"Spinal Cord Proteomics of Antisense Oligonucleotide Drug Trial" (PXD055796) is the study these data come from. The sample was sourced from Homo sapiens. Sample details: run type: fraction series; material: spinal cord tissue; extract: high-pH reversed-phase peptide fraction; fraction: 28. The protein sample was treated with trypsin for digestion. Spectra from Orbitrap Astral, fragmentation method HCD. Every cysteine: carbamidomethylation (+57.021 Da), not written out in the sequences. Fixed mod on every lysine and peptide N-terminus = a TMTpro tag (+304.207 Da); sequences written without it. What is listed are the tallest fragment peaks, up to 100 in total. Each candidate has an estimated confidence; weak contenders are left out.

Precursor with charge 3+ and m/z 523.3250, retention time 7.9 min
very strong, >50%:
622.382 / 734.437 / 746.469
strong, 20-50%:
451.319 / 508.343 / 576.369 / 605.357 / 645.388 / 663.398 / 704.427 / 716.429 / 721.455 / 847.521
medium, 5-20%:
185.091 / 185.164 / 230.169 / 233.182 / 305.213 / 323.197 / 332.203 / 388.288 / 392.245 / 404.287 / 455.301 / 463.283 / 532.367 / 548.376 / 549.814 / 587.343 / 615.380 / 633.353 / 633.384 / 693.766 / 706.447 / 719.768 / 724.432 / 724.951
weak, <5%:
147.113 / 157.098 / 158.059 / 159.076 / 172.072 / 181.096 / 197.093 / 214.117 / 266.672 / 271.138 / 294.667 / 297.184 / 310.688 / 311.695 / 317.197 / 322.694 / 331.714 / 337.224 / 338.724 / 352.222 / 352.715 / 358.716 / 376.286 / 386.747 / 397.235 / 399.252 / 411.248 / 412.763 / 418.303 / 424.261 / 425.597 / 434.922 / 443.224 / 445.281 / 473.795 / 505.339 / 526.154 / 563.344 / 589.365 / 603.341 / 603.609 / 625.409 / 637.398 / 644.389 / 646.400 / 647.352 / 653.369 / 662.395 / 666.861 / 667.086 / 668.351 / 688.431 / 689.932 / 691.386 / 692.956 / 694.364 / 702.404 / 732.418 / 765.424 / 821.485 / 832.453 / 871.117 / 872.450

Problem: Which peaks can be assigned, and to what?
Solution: 159.076 = int(SA) | 172.072 = int(NG) | 214.117 = int(VN) | 271.138 = int(VNG) | 305.213 = tag ion | 311.695 = y3^2 | 352.715 = y4-NH3^2 | 392.245 = b1 | 451.319 = y1 | 463.283 = b2 | 508.343 = y2 | 548.376 = a3 | 576.369 = b3 | 605.357 = y3-NH3 | 622.382 = y3 | 645.388 = b4-H2O | 663.398 = b4 | 704.427 = y4-NH3 | 716.429 = b5-H2O | 721.455 = y4 | 734.437 = b5 | 847.521 = b6

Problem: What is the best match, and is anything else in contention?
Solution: SALSAIVNGK (0.99)

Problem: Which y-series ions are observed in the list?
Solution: y1, y2, y3 and y4.

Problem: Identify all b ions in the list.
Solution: b1, b2, b3, b4, b5 and b6.